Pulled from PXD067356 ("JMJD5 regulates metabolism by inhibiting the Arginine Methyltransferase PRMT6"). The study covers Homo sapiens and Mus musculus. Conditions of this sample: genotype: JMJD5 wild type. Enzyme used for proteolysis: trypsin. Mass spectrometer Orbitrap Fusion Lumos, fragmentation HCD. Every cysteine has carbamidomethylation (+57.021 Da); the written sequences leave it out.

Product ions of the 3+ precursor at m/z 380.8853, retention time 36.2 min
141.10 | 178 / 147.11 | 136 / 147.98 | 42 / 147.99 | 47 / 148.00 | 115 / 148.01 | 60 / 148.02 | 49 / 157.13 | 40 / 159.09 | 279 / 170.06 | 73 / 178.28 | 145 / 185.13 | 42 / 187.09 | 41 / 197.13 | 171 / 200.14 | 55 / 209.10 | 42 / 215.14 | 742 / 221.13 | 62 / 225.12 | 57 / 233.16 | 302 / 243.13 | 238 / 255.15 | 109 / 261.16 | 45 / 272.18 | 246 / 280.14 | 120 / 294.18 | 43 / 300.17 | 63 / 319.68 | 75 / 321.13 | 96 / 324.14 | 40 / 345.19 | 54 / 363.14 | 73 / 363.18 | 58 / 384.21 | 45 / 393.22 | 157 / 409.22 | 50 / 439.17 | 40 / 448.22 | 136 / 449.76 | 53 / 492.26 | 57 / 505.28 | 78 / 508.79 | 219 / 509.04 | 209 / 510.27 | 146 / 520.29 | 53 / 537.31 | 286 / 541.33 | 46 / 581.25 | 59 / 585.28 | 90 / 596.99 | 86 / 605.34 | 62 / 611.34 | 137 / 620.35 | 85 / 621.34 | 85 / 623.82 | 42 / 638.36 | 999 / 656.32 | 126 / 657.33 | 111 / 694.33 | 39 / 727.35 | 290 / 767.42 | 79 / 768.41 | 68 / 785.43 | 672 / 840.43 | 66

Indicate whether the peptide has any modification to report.
No.

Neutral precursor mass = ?
1139.634 Da, found by subtracting 1.00728 from the m/z and multiplying the difference by 3.

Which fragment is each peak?
y1 +K 147.11
y2 +F 294.18
y4 +SR 537.31
y5 +T 638.36
y5++ 319.68
y6 +F 785.43
y6++ 393.22
y7++ +L 449.76
b2 +LE 243.13
y4-NH3 520.29
y5-H2O 620.35
y5-NH3 621.34
y6-H2O 767.42
y6-NH3 768.41
y6-H2O++ 384.21
y8-H2O++ 505.28
b2-H2O 225.12
a2 215.14
int LF-CO 233.16
int LF 261.16
int TSR 345.19
int FTSR 492.26

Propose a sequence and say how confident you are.
LELFTSRFK (confidence 99%)

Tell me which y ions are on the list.
y1, y2, y4, y5, y6 and y7.

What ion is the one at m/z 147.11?
m/z 147.11 is labelled y1, which refers to the last residue (K), charge 1+.

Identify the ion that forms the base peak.
m/z 638.36 is identified as y5, representing the last 5 residues (TSRFK), charge 1+.

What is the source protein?
Cohesin subunit SA-2 (STAG2, Q8N3U4, Homo sapiens), residues 364 to 372; the same sequence is also encoded elsewhere (other genes: 2).